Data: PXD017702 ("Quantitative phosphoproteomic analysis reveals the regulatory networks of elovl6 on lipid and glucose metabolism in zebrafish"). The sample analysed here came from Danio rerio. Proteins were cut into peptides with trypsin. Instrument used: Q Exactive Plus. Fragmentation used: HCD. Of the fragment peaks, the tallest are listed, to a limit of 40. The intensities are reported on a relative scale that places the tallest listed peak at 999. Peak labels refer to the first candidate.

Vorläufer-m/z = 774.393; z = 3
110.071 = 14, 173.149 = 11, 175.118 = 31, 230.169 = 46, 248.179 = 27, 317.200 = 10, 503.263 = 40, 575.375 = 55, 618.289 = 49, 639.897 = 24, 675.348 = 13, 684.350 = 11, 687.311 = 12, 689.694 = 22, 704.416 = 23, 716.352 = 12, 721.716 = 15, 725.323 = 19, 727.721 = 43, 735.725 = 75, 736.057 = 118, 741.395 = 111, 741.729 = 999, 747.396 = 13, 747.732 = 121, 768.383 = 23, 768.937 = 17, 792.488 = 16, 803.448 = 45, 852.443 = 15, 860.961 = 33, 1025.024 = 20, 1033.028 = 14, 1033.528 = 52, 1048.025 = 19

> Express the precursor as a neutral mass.
Neutral mass = 3 × (m/z − 1.00728) = 2320.157 Da.

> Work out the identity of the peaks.
175.12 -> y(1) +R, 792.49 -> y(4) +PYK(+229.16), 575.38 -> y(5)(2+) +K(+229.16), 639.90 -> y(6)(2+) +E, 704.42 -> y(7)(2+) +E, 768.94 -> y(8)(2+) +E, 852.44 -> y(9)(2+) +S(+79.97), 317.20 -> b(1) +(+229.16)-S, 503.26 -> b(3) +AD, 618.29 -> b(4) +D, 803.45 -> y(9)-H3PO4(2+), 860.96 -> y(10)-H3PO4(2+), 687.31 -> b(5)-H3PO4, 716.35 -> b(9)-H3PO4(2+), 741.73 -> precursor-H3PO4(3+), 768.38 -> precursor-H2O(3+), 230.17 -> intact tag

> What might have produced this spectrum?
(+229.16)-SADDS(+79.97)EEEK(+229.16)PYK(+229.16)R
Certainty: high, 99%
Close rivals: none